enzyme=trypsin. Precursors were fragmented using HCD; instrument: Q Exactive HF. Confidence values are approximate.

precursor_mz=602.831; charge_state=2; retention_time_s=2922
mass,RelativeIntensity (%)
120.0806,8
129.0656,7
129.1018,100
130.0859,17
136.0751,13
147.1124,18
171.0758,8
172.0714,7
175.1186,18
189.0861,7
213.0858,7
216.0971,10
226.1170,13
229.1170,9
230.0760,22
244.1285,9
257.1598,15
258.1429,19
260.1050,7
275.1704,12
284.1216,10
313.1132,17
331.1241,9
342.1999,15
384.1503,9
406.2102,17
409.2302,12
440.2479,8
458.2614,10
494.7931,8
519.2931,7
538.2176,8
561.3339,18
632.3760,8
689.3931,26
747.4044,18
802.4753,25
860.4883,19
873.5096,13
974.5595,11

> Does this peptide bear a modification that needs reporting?
Modifications to report: none.

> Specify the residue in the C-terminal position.
K = lysine.

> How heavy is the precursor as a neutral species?
1203.647 Da, obtained as 2 × (m/z − 1.00728).

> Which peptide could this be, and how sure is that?
TDKLDLLMQK
Posterior probability: 99%

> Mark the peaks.
* 147.1124 = y1
* 275.1704 = y2
* 406.2102 = y3
* 519.2931 = y4
* 632.3760 = y5
* 747.4044 = y6
* 860.4883 = y7
* 494.7931 = y8²⁺
* 458.2614 = b4
* 129.1018 = y1-H2O
* 130.0859 = y1-NH3
* 257.1598 = y2-H2O
* 258.1429 = y2-NH3
* 440.2479 = b4-H2O
* 189.0861 = a2
* 342.1999 = int LDL